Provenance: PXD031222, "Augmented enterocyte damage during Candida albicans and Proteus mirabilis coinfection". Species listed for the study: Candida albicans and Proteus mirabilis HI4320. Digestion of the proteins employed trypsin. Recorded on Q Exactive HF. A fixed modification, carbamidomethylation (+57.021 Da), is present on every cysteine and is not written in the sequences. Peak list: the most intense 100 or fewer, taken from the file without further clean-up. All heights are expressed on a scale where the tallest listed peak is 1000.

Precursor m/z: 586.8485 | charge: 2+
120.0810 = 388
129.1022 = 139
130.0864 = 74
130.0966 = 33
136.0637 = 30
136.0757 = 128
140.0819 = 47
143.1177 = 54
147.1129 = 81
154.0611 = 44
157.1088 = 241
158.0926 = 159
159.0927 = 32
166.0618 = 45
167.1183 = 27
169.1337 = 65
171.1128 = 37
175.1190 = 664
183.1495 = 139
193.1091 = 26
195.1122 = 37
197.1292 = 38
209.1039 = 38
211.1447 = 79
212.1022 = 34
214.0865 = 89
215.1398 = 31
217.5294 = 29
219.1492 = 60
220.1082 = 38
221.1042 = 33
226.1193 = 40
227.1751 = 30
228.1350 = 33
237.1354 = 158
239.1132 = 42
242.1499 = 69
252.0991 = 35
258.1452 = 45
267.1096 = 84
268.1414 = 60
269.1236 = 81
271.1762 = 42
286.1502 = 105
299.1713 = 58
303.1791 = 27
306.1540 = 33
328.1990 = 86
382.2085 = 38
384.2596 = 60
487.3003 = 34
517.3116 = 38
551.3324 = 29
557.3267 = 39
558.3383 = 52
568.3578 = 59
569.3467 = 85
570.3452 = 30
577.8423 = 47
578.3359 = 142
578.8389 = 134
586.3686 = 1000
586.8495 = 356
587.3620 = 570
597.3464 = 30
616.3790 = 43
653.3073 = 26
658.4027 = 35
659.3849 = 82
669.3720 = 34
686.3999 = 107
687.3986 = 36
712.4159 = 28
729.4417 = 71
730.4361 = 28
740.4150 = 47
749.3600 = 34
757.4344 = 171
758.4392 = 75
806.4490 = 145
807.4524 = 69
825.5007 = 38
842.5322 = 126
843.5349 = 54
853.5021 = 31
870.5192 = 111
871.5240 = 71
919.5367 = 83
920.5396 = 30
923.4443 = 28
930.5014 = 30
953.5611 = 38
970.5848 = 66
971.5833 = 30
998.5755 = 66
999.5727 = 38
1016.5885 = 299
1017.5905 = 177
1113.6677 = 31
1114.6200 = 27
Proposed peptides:
1) RPIFTAALQR (99%)
Calculated monoisotopic mass: 1171.6826 Da; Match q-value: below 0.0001; Observed mass: 1171.682 Da; Order not shown by the fragments: none
Ions assigned: 175.1190 = y_1, 303.1791 = y_2, 487.3003 = y_4, 558.3383 = y_5, 659.3849 = y_6, 806.4490 = y_7, 919.5367 = y_8, 1016.5885 = y_9, 686.3999 = b_6, 757.4344 = b_7, 870.5192 = b_8, 998.5755 = b_9, 157.1088 = y_1-H2O, 158.0926 = y_1-NH3, 286.1502 = y_2-NH3, 237.1354 = b_2-NH3, 597.3464 = b_5-H2O, 669.3720 = b_6-NH3, 740.4150 = b_7-NH3, 853.5021 = b_8-NH3, 658.4027 = a_6, 729.4417 = a_7, 970.5848 = a_9, 577.8423 = prec-H2O^2, 578.3359 = prec-NH3^2, 586.8495 = prec^2, 183.1495 = internal-PI-CO, 211.1447 = internal-PI, 242.1499 = internal-LQ, 120.0810 = immonium F, 578.8389 = prec-NH3^2 M+1, 687.3986 = b_6 M+1, 758.4392 = b_7 M+1, 807.4524 = y_7 M+1, 871.5240 = b_8 M+1, 920.5396 = y_8 M+1, 971.5833 = a_9 M+1, 999.5727 = b_9 M+1, 1017.5905 = y_9 M+1